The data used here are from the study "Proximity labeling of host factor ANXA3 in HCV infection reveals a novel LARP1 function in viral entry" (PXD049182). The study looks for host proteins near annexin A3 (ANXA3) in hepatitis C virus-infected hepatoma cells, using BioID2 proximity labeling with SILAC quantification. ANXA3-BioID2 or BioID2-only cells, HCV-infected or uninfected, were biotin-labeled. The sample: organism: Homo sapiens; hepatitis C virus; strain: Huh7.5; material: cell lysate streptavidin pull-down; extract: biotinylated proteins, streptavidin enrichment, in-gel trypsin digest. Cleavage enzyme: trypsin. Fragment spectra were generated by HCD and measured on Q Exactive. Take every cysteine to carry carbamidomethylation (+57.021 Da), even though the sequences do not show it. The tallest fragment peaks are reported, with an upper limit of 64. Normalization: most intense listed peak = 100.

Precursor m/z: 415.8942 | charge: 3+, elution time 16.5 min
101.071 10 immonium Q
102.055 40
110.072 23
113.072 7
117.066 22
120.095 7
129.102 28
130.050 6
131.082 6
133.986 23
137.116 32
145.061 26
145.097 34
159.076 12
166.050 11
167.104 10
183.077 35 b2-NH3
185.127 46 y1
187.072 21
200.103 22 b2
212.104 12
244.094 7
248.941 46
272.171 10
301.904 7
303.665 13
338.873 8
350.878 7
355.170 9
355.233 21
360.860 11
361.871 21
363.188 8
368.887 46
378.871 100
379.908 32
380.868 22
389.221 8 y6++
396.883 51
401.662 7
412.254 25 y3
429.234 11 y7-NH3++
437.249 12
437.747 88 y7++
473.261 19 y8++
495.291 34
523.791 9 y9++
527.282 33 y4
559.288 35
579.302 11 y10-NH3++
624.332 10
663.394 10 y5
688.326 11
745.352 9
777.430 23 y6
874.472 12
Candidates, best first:
1) AQTAPNK[+8.0142]DVQR[+10.0083]	99%
Mods: a heavy SILAC label on K7 and a heavy SILAC label on R11
Molecular formula: C38[13C]12H86N12[15N]6O18
Share of listed intensity explained: 29%
Bonds covered: 8 of 10
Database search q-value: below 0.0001
Protein match: Alanine--tRNA ligase, cytoplasmic (AARS1, P49588)
Protein positions: 783-793
Residues the ladder does not order: A1-Q2, V9-Q10